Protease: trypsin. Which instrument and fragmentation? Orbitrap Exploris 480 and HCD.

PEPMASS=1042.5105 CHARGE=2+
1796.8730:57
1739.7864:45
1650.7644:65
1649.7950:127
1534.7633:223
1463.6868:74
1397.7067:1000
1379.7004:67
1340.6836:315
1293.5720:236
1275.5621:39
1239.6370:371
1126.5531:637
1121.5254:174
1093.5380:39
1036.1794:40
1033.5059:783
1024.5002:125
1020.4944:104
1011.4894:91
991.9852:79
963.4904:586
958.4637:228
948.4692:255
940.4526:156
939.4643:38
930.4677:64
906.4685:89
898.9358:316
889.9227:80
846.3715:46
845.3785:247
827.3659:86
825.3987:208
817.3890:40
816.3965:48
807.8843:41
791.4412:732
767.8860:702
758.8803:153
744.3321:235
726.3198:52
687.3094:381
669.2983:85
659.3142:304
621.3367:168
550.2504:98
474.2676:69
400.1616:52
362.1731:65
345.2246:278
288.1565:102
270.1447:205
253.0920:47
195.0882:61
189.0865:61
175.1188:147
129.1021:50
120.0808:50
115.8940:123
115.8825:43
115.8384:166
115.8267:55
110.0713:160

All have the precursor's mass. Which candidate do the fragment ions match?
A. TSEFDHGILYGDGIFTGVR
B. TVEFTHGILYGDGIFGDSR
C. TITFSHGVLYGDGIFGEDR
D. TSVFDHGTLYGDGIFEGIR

It's D: TSVFDHGTLYGDGIFEGIR. Per candidate, the matched b and y ions number 4 for A, 2 for B, 2 for C and 30 for D.

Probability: 0.99
Interpreted peaks: [(1397.7067, "y13"), (1033.5059, "precursor-H2O++"), (791.4412, "y7"), (767.8860, "y14++"), (1126.5531, "y10"), (963.4904, "y9"), (687.3094, "b6"), (1239.6370, "y11"), (898.9358, "y16++"), (1340.6836, "y12"), (659.3142, "a6"), (345.2246, "y3"), (948.4692, "y17++"), (845.3785, "b8"), (1293.5720, "b12"), (744.3321, "b7"), (958.4637, "b9"), (1534.7633, "y14"), (825.3987, "y15++"), (270.1447, "b3-H2O"), (1121.5254, "b10"), (621.3367, "y5"), (110.0713, "imm H"), (940.4526, "b9-H2O"), (758.8803, "y14-H2O++"), (175.1188, "y1"), (1649.7950, "y15"), (288.1565, "b3"), (550.2504, "b5"), (906.4685, "y8"), (827.3659, "b8-H2O"), (669.2983, "b6-H2O"), (889.9227, "y16-H2O++"), (991.9852, "y18++"), (1463.6868, "b14"), (474.2676, "y4"), (1379.7004, "y13-H2O"), (362.1731, "int. VFD"), (930.4677, "a9"), (189.0865, "b2"), (195.0882, "int. HG"), (1796.8730, "y16"), (400.1616, "int. FDH"), (726.3198, "b7-H2O"), (120.0808, "imm F"), (816.3965, "y15-H2O++"), (253.0920, "int. DH"), (1739.7864, "b16"), (817.3890, "a8"), (1093.5380, "a10"), (1275.5621, "b12-H2O"), (939.4643, "y17-H2O++")]